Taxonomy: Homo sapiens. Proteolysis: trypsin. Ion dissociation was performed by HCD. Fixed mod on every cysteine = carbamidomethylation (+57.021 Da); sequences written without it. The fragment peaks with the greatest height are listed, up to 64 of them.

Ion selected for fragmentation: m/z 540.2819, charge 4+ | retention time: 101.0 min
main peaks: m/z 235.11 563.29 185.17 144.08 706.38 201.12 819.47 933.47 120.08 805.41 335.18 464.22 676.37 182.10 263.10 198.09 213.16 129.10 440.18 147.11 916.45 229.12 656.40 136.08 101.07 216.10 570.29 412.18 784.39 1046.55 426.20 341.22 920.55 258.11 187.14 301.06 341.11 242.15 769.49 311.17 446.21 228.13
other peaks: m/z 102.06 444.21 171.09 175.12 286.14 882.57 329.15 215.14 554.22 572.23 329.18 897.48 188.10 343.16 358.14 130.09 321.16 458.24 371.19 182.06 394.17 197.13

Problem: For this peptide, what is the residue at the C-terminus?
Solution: Lysine, i.e. K.

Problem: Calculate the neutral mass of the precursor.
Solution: Subtract 1.00728 from the m/z and multiply the result by 4: 2157.098 Da.

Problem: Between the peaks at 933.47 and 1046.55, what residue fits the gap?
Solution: The observed gap, 113.08, agrees with the residue mass of leucine or isoleucine (L/I), 113.08.

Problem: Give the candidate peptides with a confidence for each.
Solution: VIQGDGVDINTLQEIVEGMK (99%)

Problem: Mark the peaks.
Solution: 101.07 (Q immonium), 102.06 (E immonium), 129.10 (y1-H2O), 130.09 (y1-NH3), 147.11 (y1), 185.17 (a2), 213.16 (b2), 286.14 (int VEG), 311.17 (int INT-H2O), 329.15 (int GDGV), 329.18 (int INT), 335.18 (y3), 341.22 (b3), 343.16 (int DIN), 358.14 (int QGDG), 371.19 (int LQE), 444.21 (int DINT), 446.21 (y4-H2O), 458.24 (y8-H2O 2+), 464.22 (y4), 563.29 (y5), 570.29 (b6), 676.37 (y6), 784.39 (b8), 805.41 (y7), 897.48 (b9), 916.45 (y8-NH3), 933.47 (y8), 1046.55 (y9)

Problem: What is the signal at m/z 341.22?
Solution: The ion b3 accounts for m/z 341.22: the first 3 residues (VIQ), charge 1+.

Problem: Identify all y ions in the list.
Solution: y1, y3, y4, y5, y6, y7, y8 and y9.

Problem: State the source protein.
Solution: Nicotinamide phosphoribosyltransferase (NAMPT, P43490), residues 350 to 369.

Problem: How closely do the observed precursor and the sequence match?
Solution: Calc. m/z 540.2820, error -0.1 ppm.